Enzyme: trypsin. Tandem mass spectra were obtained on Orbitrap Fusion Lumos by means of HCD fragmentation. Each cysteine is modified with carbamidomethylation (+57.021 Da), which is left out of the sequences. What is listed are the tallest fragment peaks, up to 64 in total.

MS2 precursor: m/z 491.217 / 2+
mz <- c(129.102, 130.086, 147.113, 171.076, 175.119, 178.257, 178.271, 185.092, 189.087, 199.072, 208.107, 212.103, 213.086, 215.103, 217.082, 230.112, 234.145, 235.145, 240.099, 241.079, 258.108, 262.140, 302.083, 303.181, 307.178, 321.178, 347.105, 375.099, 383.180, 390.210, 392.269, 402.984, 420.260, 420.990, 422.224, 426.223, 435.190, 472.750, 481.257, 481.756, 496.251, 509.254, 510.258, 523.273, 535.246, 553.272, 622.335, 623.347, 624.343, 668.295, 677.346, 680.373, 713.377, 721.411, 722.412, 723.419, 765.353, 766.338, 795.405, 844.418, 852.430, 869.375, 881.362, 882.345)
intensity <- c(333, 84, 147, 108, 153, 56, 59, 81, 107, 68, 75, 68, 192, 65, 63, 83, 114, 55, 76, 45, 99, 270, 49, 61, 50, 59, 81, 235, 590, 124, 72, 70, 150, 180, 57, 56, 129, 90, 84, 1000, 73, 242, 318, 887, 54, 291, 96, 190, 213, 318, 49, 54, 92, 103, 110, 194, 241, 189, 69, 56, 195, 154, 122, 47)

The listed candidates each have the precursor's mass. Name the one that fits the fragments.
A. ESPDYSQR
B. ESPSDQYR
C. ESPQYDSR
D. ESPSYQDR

Select A (ESPDYSQR). The b and y ion matches total 8 for A, 5 for B, 5 for C and 5 for D.

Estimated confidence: high, 99%
What each peak is:
175.119 → y1
189.087 → a2
199.072 → b2-18
217.082 → b2
303.181 → y2
383.180 → y6^2
390.210 → y3
553.272 → y4
668.295 → y5
765.353 → y6
Looks chimeric with: QEVISTSSK, charge 2, m/z 489.76; its peaks: y1 147.113, y2 234.145, b2 258.108, y3 321.178, y4 422.224, y5 509.254, y7 721.411